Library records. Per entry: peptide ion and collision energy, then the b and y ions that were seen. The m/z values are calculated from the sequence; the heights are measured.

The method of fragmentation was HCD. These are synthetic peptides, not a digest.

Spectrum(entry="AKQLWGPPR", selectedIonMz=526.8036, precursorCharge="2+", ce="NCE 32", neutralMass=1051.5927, x=np.array([175.119, 200.139, 272.172, 306.666, 328.198, 369.224, 426.246, 441.282, 491.285, 612.325, 627.361, 684.383, 725.409, 853.468]), I=np.array([10, 48, 4, 3, 33, 28, 86, 16, 23, 100, 7, 4, 76, 91]), ann=["y1", "b2", "y2", "y5(2+)", "b3", "y3", "y4", "b4", "y8(2+)", "y5", "b5", "b6", "y6", "y7"])

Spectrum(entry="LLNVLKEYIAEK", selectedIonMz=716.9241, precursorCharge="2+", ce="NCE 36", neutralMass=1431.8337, x=np.array([147.113, 227.175, 276.155, 341.218, 347.193, 440.287, 460.277, 603.840, 623.340, 752.383, 880.477, 993.562, 1092.630, 1206.673]), I=np.array([59, 69, 31, 100, 54, 29, 26, 10, 35, 39, 50, 49, 16, 18]), ann=["y1", "b2", "y2", "b3", "y3", "b4", "y4", "y10(2+)", "y5", "y6", "y7", "y8", "y9", "y10"])

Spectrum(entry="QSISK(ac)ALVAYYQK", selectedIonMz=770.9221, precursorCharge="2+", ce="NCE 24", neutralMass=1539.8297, x=np.array([147.113, 216.098, 275.171, 329.182, 416.214, 438.235, 601.298, 606.835, 663.377, 672.335, 771.404, 884.488, 955.525, 1103.609, 1125.630, 1212.662, 1325.746]), I=np.array([4, 10, 3, 9, 3, 17, 18, 3, 4, 34, 100, 25, 39, 3, 9, 32, 10]), ann=["y1", "b2", "y2", "b3", "b4", "y3", "y4", "y10(2+)", "y11(2+)", "y5", "y6", "y7", "y8", "b10", "y9", "y10", "y11"])